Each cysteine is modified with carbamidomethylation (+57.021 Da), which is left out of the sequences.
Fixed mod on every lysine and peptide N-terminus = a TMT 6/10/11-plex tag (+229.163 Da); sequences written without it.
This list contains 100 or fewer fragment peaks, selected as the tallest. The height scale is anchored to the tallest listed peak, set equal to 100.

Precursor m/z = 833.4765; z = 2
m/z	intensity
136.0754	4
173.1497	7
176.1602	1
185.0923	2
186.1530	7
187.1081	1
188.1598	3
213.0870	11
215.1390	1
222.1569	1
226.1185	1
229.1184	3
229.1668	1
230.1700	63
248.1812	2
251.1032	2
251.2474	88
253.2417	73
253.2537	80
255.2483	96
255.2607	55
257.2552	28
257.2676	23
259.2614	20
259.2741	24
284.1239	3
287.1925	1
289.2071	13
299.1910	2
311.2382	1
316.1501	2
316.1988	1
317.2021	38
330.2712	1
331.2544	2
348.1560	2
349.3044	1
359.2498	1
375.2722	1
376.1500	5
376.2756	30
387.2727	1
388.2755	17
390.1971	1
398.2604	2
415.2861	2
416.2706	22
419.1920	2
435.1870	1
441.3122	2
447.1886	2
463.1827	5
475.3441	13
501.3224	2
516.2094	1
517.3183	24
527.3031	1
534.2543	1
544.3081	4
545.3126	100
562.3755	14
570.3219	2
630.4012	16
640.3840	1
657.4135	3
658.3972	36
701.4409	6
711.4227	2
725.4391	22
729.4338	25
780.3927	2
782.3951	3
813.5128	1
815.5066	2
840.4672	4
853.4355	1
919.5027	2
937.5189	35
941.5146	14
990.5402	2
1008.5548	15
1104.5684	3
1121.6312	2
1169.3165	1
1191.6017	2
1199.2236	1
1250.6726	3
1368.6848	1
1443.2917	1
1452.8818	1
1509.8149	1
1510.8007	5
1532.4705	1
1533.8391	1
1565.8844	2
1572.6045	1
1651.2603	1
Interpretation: SVEIAPDYSVK
Confidence: firm
PTMs: only the fixed ones; Calculated mass: 1664.9391 Da; Precursor error: -0.4 ppm; Matched intensity: 48%; Backbone bonds with an ion: 10 of 10; Organism: Mytilus galloprovincialis; Precursor neutral mass: 1664.938 Da; Stretches of unproven order: none
Labelled peaks: 376.28 is y1 | 475.34 is y2 | 562.38 is y3 | 725.44 is y4 | 840.47 is y5 | 937.52 is y6 | 1008.55 is y7 | 1121.63 is y8 | 1250.67 is y9 | 317.20 is b1 | 416.27 is b2 | 545.31 is b3 | 658.40 is b4 | 729.43 is b5 | 941.51 is b7 | 1104.57 is b8 | 1191.60 is b9 | 359.25 is y1-NH3 | 919.50 is y6-H2O | 990.54 is y7-H2O | 398.26 is b2-H2O | 527.30 is b3-H2O | 640.38 is b4-H2O | 711.42 is b5-H2O | 289.21 is a1 | 388.28 is a2 | 517.32 is a3 | 630.40 is a4 | 701.44 is a5 | 284.12 is internal-APD | 376.15 is internal-PDY | 447.19 is internal-APDY | 463.18 is internal-PDYS | 136.08 is immonium Y | 230.17 is whole tag

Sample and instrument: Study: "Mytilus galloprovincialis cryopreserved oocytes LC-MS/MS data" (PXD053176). Sample origin: Mytilus galloprovincialis. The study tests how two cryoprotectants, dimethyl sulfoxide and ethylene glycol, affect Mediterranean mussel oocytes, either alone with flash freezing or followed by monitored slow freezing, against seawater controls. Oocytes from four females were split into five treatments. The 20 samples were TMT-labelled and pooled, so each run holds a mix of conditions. Conditions of this sample: material: oocytes; multiplexed conditions: seawater control, DMSO 1.5 M, ethylene glycol 1.5 M, each cryoprotectant with flash freezing or monitored slow freezing; fraction: 3. Enzymatic digestion was performed using trypsin. Instrument | LTQ Orbitrap Elite.